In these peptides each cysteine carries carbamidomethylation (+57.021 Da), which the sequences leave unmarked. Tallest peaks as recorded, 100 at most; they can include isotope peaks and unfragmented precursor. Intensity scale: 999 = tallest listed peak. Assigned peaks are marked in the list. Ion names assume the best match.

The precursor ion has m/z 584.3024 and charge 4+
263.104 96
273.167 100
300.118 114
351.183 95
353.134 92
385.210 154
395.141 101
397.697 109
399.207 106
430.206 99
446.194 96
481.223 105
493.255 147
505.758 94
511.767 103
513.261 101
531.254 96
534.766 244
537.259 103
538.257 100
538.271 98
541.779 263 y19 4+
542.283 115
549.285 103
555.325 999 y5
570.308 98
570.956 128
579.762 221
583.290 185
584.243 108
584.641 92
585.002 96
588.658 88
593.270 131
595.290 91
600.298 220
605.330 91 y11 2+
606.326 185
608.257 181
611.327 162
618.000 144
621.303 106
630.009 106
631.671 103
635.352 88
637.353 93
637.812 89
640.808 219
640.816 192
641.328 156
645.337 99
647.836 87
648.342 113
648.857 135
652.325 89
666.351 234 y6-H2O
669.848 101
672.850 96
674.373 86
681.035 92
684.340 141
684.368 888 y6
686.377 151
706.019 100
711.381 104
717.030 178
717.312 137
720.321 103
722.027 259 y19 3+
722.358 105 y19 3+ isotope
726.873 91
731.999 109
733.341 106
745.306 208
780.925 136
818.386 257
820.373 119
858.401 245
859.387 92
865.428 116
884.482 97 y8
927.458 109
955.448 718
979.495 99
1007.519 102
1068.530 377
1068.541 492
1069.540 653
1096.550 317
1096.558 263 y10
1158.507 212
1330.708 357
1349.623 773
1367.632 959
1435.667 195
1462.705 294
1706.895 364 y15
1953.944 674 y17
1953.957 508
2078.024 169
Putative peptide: GLPISCFNVHIPDSIEGITHK
Confidence: 90%
Other candidates: none in contention
Error: -1.4 ppm; Intensity explained: 21%; Cleavages seen: 8 of 20; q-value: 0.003; Precursor neutral mass: 2333.180 Da

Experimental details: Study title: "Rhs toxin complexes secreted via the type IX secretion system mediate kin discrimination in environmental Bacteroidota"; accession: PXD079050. The sample was taken from Chryseobacterium nematophagum. The sample: material: culture supernatant (secreted proteins); time: overnight culture; extract: TCA precipitation. Enzyme used for proteolysis: trypsin. What were the spectra measured on? timsTOF HT.